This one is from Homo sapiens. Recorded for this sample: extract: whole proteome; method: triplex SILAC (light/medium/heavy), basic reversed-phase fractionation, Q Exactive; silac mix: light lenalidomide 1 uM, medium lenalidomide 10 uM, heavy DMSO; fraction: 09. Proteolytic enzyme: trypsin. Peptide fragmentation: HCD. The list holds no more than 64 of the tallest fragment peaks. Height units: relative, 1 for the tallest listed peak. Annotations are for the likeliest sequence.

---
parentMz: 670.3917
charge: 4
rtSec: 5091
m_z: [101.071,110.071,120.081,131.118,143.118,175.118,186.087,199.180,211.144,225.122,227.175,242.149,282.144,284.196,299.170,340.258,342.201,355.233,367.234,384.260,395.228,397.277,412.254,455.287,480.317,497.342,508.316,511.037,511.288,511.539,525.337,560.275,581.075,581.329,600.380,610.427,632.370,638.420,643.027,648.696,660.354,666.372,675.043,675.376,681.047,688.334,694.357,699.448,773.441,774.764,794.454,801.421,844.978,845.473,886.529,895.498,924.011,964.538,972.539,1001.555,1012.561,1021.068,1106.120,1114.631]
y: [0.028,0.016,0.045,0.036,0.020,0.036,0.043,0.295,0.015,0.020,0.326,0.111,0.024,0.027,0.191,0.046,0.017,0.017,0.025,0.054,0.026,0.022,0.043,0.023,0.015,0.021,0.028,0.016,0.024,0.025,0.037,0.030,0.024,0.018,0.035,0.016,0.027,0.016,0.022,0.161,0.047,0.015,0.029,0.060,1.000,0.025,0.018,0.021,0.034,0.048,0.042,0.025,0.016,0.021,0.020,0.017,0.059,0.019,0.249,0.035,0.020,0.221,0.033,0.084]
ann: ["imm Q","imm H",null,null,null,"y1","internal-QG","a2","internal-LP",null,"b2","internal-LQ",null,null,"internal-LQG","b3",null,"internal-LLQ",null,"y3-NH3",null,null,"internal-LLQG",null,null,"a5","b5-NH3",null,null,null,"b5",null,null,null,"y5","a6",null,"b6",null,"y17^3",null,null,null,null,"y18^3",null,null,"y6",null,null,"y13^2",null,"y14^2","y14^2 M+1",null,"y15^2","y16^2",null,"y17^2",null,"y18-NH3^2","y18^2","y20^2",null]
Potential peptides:
- LLLQGLPPGTTPQRLEQHVQALLR (99%)
Elemental formula: C120H204N36O33 | Protein: Protein mono-ADP-ribosyltransferase PARP10 (PARP10, Q53GL7) | Protein positions: 91-114 | Species: Homo sapiens | Precursor neutral mass: 2677.538 Da | Order not shown by the fragments: P12-H18, Q20-L23